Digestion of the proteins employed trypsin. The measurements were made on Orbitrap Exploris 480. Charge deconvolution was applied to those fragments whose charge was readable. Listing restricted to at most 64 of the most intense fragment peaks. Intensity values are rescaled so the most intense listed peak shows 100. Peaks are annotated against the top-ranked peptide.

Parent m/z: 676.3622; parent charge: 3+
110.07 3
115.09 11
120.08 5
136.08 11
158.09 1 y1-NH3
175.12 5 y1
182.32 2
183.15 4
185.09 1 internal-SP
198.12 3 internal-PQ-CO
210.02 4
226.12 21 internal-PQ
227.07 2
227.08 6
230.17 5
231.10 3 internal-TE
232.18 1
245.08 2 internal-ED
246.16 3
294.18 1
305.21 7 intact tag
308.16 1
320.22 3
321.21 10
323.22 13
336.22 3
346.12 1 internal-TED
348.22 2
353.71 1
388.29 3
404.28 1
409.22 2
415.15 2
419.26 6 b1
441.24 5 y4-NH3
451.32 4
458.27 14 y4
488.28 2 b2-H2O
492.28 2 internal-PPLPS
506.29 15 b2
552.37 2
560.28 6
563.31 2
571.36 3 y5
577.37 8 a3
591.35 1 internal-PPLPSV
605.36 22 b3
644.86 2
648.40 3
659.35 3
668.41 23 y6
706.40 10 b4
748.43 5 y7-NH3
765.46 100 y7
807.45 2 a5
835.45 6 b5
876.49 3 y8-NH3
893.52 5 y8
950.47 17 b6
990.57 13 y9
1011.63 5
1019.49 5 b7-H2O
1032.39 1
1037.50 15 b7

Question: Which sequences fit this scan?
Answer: [TMTpro]-NSVTEDSPQPPLPSVR
ID confidence: secure